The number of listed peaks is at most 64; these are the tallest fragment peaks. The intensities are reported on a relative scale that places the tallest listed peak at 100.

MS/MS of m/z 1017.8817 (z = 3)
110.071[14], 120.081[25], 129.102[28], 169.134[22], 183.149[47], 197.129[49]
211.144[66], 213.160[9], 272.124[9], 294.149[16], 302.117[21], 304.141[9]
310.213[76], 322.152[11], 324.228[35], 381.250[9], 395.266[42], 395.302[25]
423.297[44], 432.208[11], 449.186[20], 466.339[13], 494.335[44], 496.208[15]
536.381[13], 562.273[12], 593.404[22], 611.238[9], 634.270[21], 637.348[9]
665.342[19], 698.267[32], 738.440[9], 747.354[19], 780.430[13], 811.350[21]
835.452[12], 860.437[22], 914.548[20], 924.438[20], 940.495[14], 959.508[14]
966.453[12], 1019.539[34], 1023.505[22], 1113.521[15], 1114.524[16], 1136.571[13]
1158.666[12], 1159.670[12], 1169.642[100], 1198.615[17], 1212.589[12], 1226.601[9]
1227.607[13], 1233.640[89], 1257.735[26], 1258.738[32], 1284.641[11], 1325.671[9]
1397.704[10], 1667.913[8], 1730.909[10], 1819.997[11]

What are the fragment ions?
1169.642 y11-CH4SO, 1233.640 y11, 310.213 b3, 211.144 internal PL, 197.129 b2, 183.149 internal PL-CO, 494.335 b5, 423.297 b4, 395.266 internal PLIA, 324.228 internal PLI, 698.267 y6, 1258.738 b12 iso1, 129.102 y1-H2O, 1257.735 b12, 120.081 imm. F, 395.302 a4, 593.404 b6, 169.134 a2, 860.437 y8-CH4SO, 1023.505 y9, 302.117 internal PGM[Oxidation], 634.270 y6-CH4SO, 811.350 y7, 914.548 b9, 924.438 y8, 449.186 internal FPGM[Oxidation], 665.342 internal PSHPVF, 747.354 y7-CH4SO, 294.149 y2, 496.208 y4, 110.071 imm. H, 959.508 y9-CH4SO, 466.339 a5, 536.381 internal PIVLI, 562.273 internal PGM[Oxidation]FI, 322.152 internal PSH, 432.208 y4-CH4SO, 1730.909 y16-CH4SO, 381.250 internal IAVP, 611.238 y5, 304.141 internal PSH-H2O, 213.160 internal IV

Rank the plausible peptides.
#1 VPLIAVPSHPVFPGM[Oxidation]FIPIVLISDSDM[Oxidation]K, probability 0.99

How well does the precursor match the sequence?
m/z calculated: 1017.8814. Resulting error: +0.3 ppm.

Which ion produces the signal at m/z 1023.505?
m/z 1023.505: y9, the last 9 residues (VLISDSDMK), charge 1+.

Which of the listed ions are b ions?
b2, b3, b4, b5, b6, b9 and b12.

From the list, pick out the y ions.
y2, y4, y5, y6, y7, y8, y9 and y11.